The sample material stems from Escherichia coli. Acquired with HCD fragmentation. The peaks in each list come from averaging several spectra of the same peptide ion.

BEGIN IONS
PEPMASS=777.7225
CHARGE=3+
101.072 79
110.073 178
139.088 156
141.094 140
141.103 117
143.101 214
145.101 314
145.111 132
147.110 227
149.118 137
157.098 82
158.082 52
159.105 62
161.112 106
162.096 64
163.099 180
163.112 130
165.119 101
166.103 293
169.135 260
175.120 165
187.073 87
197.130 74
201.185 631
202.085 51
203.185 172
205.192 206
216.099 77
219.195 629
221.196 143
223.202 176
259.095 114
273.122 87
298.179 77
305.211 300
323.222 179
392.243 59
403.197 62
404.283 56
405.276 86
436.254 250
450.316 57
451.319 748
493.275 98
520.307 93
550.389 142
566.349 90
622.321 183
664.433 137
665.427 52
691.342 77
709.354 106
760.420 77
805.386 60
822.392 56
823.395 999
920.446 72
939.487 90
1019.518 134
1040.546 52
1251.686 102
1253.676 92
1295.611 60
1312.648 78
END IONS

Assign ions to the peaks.
451.319 y1+ +K[iTRAQ8plex]; 550.389 y2+ +V; 664.433 y3+ +N; 939.487 y5+ +C[Carbamidomethyl]D; 1040.546 y6+ +T; 1312.648 y9+ +TGN; 436.254 b1+ +[iTRAQ8plex]-M; 493.275 b2+ +G; 622.321 b3+ +E; 709.354 b4+ +S; 823.395 b5+ +N; 920.446 b6+ +P; 1019.518 b7+ +V; 1295.611 y9-NH3+; 691.342 b4-H2O+; 805.386 b5-H2O+; 273.122 internal TGN; 298.179 internal PVT; 305.211 whole tag; 665.427 y3+ 13C

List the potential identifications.
[iTRAQ8plex]-MGESNPVTGNTC[Carbamidomethyl]DNVK[iTRAQ8plex]
Assignment confidence: very high, 99%

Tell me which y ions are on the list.
y1, y2, y3, y5, y6 and y9.